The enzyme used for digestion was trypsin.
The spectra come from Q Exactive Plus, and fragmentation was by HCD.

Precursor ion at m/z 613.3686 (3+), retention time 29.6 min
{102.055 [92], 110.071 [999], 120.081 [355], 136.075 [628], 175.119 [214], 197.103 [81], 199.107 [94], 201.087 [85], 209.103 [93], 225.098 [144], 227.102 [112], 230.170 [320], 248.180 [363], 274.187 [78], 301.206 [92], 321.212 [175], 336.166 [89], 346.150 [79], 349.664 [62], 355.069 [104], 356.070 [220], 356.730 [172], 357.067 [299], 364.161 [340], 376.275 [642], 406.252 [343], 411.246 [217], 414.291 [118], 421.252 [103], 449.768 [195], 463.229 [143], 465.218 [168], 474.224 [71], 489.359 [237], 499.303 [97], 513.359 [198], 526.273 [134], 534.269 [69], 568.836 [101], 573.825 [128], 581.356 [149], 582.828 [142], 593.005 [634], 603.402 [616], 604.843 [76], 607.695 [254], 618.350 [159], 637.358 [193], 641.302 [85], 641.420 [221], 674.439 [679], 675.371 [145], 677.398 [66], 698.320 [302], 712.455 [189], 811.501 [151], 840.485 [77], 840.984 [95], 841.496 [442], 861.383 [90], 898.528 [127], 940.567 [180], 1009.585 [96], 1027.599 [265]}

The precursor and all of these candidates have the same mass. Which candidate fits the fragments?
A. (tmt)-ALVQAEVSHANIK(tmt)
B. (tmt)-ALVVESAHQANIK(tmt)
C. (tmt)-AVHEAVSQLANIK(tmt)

Answer: A

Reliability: 99%
Peaks accounted for: 376.275 is y1, 489.359 is y2, 603.402 is y3, 674.439 is y4, 811.501 is y5, 406.252 is y5^2, 898.528 is y6, 449.768 is y6^2, 499.303 is y7^2, 301.206 is b1, 414.291 is b2, 513.359 is b3, 641.420 is b4, 712.455 is b5, 841.496 is b6, 940.567 is b7, 1027.599 is b8, 582.828 is b9^2, 618.350 is b10^2, 675.371 is b11^2, 1009.585 is b8-H2O, 573.825 is b9-H2O^2, 607.695 is parent-NH3^3, 197.103 is SH-CO internal, 201.087 is AE internal, 209.103 is HA internal, 225.098 is SH internal, 102.055 is immonium E, 110.071 is immonium H, 230.170 is tag ion